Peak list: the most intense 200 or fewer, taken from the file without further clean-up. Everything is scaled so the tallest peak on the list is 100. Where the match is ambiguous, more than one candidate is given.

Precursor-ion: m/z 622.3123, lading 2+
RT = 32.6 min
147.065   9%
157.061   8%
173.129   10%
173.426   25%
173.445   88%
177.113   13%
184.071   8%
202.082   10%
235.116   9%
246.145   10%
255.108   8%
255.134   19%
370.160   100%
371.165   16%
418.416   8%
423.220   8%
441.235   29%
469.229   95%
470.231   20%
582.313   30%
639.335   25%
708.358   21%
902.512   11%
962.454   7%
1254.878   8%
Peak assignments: 246.15 -> y2 +IN | 255.13 -> b2 +(+26)-ID | 370.16 -> b3 +D | 469.23 -> b4 +V | 582.31 -> b5 +L | 639.34 -> b6 +G | 708.36 -> b7-H2O | 441.24 -> a4 | 184.07 -> NS-H2O internal | 202.08 -> NS internal | 371.17 -> b3 isotope | 470.23 -> b4 isotope
Peptide candidates: {"(+26)-IDDVLGSANSIN": 0.90}
Calculated monoisotopic mass: 1242.6092 Da | Error: +0.7 ppm | Backbone bonds with an ion: 6 of 11 | Source protein: Fructose-1,6-bisphosphate aldolase (fba, Q188J1) | Taxon: Clostridioides difficile

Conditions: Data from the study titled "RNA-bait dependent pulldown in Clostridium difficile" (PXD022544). The sample was prepared from Clostridioides difficile 630. Sample conditions: strain: 630; material: cell lysate; extract: RNA-bait pull-down eluate (streptavidin beads). The enzyme used for digestion was trypsin. Instrument: Orbitrap Fusion, HCD.